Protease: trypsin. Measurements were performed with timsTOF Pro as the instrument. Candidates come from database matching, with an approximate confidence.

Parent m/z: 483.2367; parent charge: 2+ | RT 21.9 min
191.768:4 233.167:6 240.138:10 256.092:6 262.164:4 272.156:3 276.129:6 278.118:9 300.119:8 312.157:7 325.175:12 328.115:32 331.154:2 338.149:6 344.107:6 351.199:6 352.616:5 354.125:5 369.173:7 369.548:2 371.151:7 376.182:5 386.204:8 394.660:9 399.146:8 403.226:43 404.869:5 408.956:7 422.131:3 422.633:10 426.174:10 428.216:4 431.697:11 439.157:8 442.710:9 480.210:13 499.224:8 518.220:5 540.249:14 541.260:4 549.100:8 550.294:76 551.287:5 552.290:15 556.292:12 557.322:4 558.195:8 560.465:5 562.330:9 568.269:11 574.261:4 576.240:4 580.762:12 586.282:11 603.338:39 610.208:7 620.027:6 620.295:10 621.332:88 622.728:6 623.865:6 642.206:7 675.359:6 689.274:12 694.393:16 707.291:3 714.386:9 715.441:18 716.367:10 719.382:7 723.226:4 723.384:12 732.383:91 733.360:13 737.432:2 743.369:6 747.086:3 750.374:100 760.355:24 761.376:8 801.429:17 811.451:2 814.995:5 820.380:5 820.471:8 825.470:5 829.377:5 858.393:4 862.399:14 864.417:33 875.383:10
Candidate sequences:
  TNEAFIDR, probability 0.99
Theoretical neutral mass: 964.4614 Da | Mass error: -2.7 ppm | Bonds covered: 5 of 7 | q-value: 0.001 | Observed mass: 964.459 Da
What each peak is:
403.226 → y(3) +IDR
550.294 → y(4) +F
621.332 → y(5) +A
750.374 → y(6) +E
864.417 → y(7) +N
386.204 → y(3)-NH3
328.115 → b(3)-NH3
399.146 → b(4)-NH3
376.182 → int. FID